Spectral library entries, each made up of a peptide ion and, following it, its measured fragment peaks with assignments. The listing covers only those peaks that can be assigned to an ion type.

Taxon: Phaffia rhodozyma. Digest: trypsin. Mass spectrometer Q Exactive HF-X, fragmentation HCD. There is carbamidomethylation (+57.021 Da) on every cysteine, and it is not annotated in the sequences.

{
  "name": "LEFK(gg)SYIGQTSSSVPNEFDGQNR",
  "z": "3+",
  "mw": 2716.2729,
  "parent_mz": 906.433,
  "ions": [[120.081, 268, "immonium F"], [136.076, 155, "immonium Y"], [171.076, 122, "int. TS-H2O"], [175.119, 269, "y1"], [186.087, 362, "int. GQ"], [189.087, 170, "int. TS"], [212.103, 788, "int. PN"], [215.139, 790, "a2"], [226.082, 154, "int. NE-H2O"], [230.113, 125, "int. QT"], [243.134, 1230, "b2"], [244.092, 269, "int. NE"], [251.102, 161, "int. SY"], [269.126, 165, "int. GQT-H2O"], [287.135, 189, "int. GQT"], [289.161, 203, "y2"], [299.172, 131, "int. IGQ"], [341.146, 544, "int. PNE"], [390.207, 225, "b3"], [417.219, 106, "y3"], [474.242, 2296, "y4"], [488.214, 149, "int. PNEF"], [529.737, 127, "y9-H2O 2+"], [530.228, 375, "y9-NH3 2+"], [538.741, 3413, "y9 2+"], [588.273, 251, "y10 2+"], [589.268, 831, "y5"], [603.240, 315, "int. PNEFD"], [606.328, 200, "int. K(gg)SYI"], [632.344, 488, "b4"], [632.808, 106, "b10-NH3 2+"], [640.309, 128, "int. FK(gg)SY"], [641.325, 187, "b10 2+"], [675.839, 169, "b11-H2O 2+"], [719.377, 196, "b5"], [736.336, 1061, "y6"], [762.871, 101, "b13-H2O 2+"], [865.377, 698, "y7"], [882.432, 408, "b6"], [962.403, 113, "y8-NH3"], [977.510, 124, "b7-H2O"], [979.421, 831, "y8"], [995.521, 753, "b7"], [1052.544, 217, "b8"], [1058.472, 118, "y9-H2O"], [1059.452, 489, "y9-NH3"], [1076.475, 10000, "y9"], [1163.584, 103, "b9-NH3"], [1175.544, 407, "y10"], [1180.605, 298, "b9"], [1262.576, 402, "y11"], [1349.605, 328, "y12"], [1436.644, 242, "y13"], [1623.798, 147, "b14-H2O"], [1641.807, 129, "b14"], [1642.813, 148, "b14 isotope"]]
}
Conf.: confident, 99%